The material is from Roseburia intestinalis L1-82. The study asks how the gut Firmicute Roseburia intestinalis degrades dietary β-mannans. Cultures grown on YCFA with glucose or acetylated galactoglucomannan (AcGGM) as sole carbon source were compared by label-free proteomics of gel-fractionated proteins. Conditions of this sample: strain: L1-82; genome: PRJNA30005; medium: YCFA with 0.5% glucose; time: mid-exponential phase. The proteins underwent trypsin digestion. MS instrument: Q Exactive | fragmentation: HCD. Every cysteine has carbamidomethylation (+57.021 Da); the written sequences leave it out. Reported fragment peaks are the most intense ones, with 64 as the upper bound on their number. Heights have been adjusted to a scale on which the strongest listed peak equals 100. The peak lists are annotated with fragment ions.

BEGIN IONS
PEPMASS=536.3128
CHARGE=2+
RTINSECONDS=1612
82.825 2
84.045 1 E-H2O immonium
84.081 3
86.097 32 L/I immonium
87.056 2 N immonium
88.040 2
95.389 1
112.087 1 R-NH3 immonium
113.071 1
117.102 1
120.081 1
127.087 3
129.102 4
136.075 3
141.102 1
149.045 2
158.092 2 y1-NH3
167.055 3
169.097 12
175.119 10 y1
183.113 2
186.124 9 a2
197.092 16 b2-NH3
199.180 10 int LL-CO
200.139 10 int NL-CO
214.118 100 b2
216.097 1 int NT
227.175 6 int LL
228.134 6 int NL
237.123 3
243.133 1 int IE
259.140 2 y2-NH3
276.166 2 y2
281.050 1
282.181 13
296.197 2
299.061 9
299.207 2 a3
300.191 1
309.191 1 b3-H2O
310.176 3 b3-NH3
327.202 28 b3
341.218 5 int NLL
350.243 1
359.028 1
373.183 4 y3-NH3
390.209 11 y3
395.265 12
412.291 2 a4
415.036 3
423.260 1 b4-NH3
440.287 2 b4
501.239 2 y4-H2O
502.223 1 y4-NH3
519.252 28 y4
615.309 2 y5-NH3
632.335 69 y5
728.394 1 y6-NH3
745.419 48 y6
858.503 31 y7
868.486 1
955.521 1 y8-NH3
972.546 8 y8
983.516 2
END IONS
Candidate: VNLLIENTR, probability 99%
Elemental formula: C46H82N14O15 | Intensity explained: 84% | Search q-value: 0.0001 | Protein: DNA-directed RNA polymerase subunit alpha (rpoA, C7GCX5) | Position in protein: 180-188 | Organism: Roseburia intestinalis | Measured neutral mass: 1070.611 Da